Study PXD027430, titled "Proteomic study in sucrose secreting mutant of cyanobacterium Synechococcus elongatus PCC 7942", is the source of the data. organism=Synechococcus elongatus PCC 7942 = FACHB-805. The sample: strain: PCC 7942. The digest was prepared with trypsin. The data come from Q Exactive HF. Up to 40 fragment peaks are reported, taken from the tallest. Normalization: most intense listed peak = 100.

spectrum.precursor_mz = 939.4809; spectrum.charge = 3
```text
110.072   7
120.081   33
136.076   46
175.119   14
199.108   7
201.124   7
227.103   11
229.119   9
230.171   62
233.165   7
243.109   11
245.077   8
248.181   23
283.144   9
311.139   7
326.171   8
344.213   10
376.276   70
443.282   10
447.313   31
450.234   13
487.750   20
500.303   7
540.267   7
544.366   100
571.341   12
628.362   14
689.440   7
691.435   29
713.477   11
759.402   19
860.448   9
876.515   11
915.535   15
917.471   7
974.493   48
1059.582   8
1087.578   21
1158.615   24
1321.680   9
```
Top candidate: [TMT6plex]-NVGAGMTGGLAYFLDEDGQFPAK[TMT6plex]
Certainty: 99%
Elemental formula: C121[13C]8H196N28[15N]2O38S
Precursor error: -1.7 ppm
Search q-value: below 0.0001
Annotated peaks: 376.28 y1+ | 447.31 y2+ | 544.37 y3+ | 691.44 y4+ | 876.52 y6+ | 344.21 b1+ | 443.28 b2+ | 500.30 b3+ | 571.34 b4+ | 628.36 b5+ | 759.40 b6+ | 860.45 b7+ | 917.47 b8+ | 974.49 b9+ | 1087.58 b10+ | 1158.62 b11+ | 1321.68 b12+ | 1059.58 a10+ | 201.12 LD-CO internal | 229.12 LD internal | 245.08 DE internal | 283.14 YF-CO internal | 311.14 YF internal | 120.08 imm(F) | 136.08 imm(Y) | 230.17 whole tag